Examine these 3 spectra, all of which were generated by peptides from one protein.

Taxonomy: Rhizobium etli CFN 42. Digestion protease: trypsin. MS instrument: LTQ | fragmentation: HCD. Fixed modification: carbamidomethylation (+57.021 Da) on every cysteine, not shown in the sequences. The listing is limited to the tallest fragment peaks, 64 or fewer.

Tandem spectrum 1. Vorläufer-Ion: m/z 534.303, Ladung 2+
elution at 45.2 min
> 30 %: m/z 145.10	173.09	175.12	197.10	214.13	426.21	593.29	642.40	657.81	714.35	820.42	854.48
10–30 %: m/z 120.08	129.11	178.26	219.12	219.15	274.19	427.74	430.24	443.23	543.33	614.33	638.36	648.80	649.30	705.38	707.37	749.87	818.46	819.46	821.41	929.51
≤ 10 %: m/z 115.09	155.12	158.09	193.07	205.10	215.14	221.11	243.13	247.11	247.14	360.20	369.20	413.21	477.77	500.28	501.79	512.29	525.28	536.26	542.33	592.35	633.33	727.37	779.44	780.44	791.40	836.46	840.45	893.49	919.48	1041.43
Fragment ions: y1 +R at 175.12, y4 +PTG at 430.24, y5 +L at 543.33, y6 +V at 642.40, y8 +PD at 854.48, y8^2 at 427.74, b2 +GR at 214.13, b4 +PD at 426.21, b5 +V at 525.28, b6 +L at 638.36, b8 +PT at 836.46, b9 +G at 893.49, y1-17 at 158.09, y4-17 at 413.21, b2-17 at 197.10, b8-18 at 818.46
What it could be:
#1 GRPDVLPTGR: near certain, 99%

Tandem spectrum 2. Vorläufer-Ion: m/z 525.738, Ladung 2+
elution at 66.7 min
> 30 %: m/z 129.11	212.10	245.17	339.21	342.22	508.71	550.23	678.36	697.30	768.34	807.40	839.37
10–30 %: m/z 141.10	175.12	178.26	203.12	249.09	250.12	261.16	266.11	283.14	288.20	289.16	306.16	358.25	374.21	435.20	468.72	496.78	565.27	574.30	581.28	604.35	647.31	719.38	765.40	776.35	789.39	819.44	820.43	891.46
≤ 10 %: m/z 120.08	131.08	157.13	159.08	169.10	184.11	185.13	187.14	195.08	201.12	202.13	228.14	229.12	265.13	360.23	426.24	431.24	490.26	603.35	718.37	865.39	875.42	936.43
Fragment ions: y1 +R at 175.12, y2 +M at 306.16, y3 +E at 435.20, y4 +D at 550.23, y5 +F at 697.30, y6 +A at 768.34, y7 +A at 839.37, y8 +P at 936.43, y8^2 at 468.72, b2 +NP at 212.10, b3 +A at 283.14, b2-17 at 195.08, b3-18 at 265.13, b3-17 at 266.11, a2 at 184.11, imm. F at 120.08
What it could be:
#1 NPAAFDEMR: near certain, 99%

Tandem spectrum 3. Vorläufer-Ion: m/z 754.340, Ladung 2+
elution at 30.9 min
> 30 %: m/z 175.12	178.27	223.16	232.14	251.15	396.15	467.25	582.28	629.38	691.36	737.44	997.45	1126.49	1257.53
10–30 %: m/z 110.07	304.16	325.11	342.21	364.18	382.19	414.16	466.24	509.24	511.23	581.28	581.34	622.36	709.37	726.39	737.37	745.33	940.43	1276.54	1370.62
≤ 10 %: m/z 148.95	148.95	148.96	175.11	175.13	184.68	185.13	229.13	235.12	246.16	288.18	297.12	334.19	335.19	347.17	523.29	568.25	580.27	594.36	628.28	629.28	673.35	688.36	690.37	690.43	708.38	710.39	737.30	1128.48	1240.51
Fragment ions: y1 +R at 175.12, y2 +G at 232.14, y3 +D at 347.17, y6 +SGH at 628.28, y9 +PTN at 940.43, y10 +G at 997.45, y11 +E at 1126.49, y12 +M at 1257.53, y12^2 at 629.28, y13 +L at 1370.62, b2 +HL at 251.15, b3 +M at 382.19, b4 +E at 511.23, b5 +G at 568.25, b12 at 1276.54, y12-17 at 1240.51, b3-18 at 364.18, a2 at 223.16, p-18^2 at 745.33, imm. H at 110.07
What it could be:
#1 HLMEGPTNSGHDGR: near certain, 99%

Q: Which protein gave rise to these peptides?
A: Cobaltochelatase subunit CobN (cobN, Q2K7C0).

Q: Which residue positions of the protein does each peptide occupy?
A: HLMEGPTNSGHDGR (451-464), GRPDVLPTGR (874-883), NPAAFDEMR (1237-1245).

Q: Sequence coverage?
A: Sequence coverage: 33/1277 residues, 3%.